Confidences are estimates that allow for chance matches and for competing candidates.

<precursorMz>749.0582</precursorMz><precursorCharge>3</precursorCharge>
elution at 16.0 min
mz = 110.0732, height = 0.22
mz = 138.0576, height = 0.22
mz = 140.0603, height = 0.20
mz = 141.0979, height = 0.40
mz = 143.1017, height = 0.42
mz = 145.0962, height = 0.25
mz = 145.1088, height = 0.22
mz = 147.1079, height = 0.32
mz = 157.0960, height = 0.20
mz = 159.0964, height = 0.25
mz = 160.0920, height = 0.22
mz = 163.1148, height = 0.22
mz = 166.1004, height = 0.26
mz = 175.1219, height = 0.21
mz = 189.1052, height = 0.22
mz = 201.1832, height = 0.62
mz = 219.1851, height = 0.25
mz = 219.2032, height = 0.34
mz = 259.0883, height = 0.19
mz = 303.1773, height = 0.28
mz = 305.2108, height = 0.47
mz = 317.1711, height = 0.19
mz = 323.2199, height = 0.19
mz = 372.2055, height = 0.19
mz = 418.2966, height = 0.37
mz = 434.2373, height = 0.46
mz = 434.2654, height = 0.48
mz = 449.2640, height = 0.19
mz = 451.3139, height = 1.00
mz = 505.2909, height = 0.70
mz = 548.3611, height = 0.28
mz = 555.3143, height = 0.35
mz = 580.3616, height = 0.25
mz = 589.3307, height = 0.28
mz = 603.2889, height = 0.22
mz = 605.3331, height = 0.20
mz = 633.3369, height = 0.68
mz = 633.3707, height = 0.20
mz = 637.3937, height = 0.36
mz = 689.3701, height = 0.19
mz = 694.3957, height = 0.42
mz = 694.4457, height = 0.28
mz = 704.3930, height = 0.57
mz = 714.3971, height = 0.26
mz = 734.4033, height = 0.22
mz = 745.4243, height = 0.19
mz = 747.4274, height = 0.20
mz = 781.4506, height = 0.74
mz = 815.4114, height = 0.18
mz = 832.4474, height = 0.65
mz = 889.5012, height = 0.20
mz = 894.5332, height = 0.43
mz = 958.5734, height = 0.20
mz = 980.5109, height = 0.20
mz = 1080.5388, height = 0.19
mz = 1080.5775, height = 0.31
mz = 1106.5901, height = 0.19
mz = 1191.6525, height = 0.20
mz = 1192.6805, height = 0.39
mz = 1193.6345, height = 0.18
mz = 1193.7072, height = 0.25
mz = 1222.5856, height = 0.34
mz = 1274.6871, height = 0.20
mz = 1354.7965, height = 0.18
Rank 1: (itraq8)-EAQAQM(ox)NEELSGWK(itraq8)
How sure: high
Backbone bonds with an ion: 8 of 13
Residues the ladder does not order: E1-A2, Q3-A4, M6-E8, S11-G12
Peaks accounted for:
  305.2108 cleaved tag
  451.3139 y1
  505.2909 b2
  637.3937 y2
  704.3930 b4
  781.4506 y4
  815.4114 b5-NH3
  832.4474 b5
  894.5332 y5
  1222.5856 b8

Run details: The sample was obtained from Arachis hypogaea. Experimental condition: run type: fraction series; material: shell; extract: high-pH reversed-phase peptide fraction; itraq channels: mixed treatment conditions. Proteolysis: trypsin. Spectra from TripleTOF 5600.